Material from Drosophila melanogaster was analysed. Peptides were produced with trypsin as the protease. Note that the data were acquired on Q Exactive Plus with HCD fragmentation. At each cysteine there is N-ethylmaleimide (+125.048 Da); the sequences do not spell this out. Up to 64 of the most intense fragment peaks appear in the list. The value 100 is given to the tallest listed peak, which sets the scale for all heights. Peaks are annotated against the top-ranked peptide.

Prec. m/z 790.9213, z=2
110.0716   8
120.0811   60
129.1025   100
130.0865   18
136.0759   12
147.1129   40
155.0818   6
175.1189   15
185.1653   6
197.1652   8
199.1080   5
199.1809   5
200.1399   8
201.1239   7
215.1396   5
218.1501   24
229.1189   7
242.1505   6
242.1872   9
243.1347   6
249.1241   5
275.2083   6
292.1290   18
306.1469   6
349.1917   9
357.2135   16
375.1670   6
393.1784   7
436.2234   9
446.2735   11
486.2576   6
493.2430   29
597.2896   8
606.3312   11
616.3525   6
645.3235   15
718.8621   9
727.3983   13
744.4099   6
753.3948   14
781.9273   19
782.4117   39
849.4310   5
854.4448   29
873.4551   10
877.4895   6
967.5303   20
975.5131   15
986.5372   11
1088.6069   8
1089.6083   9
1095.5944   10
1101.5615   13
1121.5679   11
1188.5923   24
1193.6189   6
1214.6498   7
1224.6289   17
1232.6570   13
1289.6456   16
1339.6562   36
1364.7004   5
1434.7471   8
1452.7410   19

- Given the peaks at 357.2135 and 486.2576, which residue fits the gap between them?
  The step is 129.0441; glutamate (E) has residue mass 129.0426 and matches it.

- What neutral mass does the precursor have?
  That works out to 1579.828 Da: (m/z − 1.00728) × 2.

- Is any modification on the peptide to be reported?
  No modifications to list.

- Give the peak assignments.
  147.1129 y1+, 218.1501 y2+, 349.1917 y3+, 436.2234 y4+, 493.2430 y5+, 606.3312 y6+, 753.3948 y7+, 854.4448 y8+, 967.5303 y9+, 1095.5944 y10+, 1224.6289 y11+, 1339.6562 y12+, 1452.7410 y13+, 242.1872 b2+, 357.2135 b3+, 486.2576 b4+, 727.3983 b6+, 975.5131 b8+, 1088.6069 b9+, 1232.6570 b11+, 1434.7471 b13+, 129.1025 y1-H2O+, 130.0865 y1-NH3+, 200.1399 y2-H2O+, 201.1239 y2-NH3+, 597.2896 b5-NH3+, 1214.6498 b11-H2O+, 781.9273 p-H2O++, 782.4117 p-NH3++, 215.1396 internal-LT, 229.1189 internal-LD, 242.1505 internal-QL, 249.1241 internal-TF, 120.0811 imm(F), 1089.6083 b9+ isotope

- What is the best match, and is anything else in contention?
  KLDEQLTFLGSMAK
Probability: 0.99
Other candidates: n/a
Probably co-isolated: SGFTSDLEQCLKK (2+, m/z 790.89): 275.2083 y2+, 292.1290 b3+, 393.1784 b4+, 616.3525 y4+, 744.4099 y5+, 873.4551 y6+, 986.5372 y7+, 1101.5615 y8+, 1188.5923 y9+, 1289.6456 y10+